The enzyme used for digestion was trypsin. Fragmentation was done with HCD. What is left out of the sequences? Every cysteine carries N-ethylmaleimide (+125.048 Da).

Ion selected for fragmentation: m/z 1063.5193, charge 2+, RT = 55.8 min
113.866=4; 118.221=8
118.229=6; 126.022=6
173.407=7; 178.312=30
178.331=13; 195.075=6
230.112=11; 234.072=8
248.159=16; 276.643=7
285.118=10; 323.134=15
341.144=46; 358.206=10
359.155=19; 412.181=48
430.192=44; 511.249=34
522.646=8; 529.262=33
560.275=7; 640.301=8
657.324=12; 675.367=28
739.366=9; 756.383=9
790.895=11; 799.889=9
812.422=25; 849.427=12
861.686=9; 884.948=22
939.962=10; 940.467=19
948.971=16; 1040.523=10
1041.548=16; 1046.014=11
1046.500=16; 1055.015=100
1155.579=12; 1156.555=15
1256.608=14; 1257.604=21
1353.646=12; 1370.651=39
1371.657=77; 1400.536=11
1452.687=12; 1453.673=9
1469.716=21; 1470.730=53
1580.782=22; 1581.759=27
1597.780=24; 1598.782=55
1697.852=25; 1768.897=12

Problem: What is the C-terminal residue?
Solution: That is lysine (K).

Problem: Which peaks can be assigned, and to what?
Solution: 248.159 y2, 675.367 y6, 812.422 y7, 1040.523 y9, 1256.608 y11, 1370.651 y12, 1469.716 y13, 1597.780 y14, 359.155 b3, 430.192 b4, 529.262 b5, 657.324 b6, 756.383 b7, 358.206 y3-H2O, 1452.687 y13-NH3, 341.144 b3-H2O, 412.181 b4-H2O, 511.249 b5-H2O, 640.301 b6-NH3, 739.366 b7-NH3, 1055.015 precursor-NH3^2, 230.112 int(TQ)

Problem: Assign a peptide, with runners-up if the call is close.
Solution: ETQAVQVNTDVEHGLEQTK
Estimated probability: 0.99

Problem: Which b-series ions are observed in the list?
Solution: b3, b4, b5, b6 and b7.

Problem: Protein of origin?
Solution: RHTO0S03e04588g3_1 (RHTO0S_03e04588g, A0A061ALX5, Rhodotorula toruloides), residues 323 to 341; number of other genes with the same peptide: 1.